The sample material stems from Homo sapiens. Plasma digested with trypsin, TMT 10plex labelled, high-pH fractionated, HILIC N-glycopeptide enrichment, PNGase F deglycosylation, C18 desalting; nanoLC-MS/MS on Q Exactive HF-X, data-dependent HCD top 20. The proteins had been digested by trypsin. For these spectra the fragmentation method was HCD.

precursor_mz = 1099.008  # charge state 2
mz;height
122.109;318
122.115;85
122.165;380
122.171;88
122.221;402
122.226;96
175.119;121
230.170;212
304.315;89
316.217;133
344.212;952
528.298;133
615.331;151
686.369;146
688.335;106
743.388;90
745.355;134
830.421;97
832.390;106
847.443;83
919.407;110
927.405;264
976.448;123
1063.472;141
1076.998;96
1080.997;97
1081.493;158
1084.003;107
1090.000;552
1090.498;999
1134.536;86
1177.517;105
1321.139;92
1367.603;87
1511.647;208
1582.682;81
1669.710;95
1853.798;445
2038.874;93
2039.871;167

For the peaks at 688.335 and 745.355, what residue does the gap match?
Difference 57.020, in line with glycine (G) (residue mass 57.021).

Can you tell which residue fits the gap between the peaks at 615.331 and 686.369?
The interval measures 71.038 and matches alanine (A), residue mass 71.037.

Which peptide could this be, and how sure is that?
* (tmt)-NPSSAGSW(kyn)NSGSSGPGSTGNR - 90%

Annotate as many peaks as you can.
1090.498 -> parent-NH3^2+; 344.212 -> b1; 1090.000 -> parent-H2O^2+; 1853.798 -> y20; 927.405 -> y20^2+; 230.170 -> tag ion; 1511.647 -> y16; 615.331 -> b4; 686.369 -> b5; 1063.472 -> y12; 745.355 -> y8; 316.217 -> a1; 528.298 -> b3; 976.448 -> y11; 175.119 -> y1; 688.335 -> y7; 832.390 -> y9; 1177.517 -> y13; 830.421 -> b7; 1669.710 -> y18; 743.388 -> b6; 1367.603 -> y14; 1134.536 -> b9; 1582.682 -> y17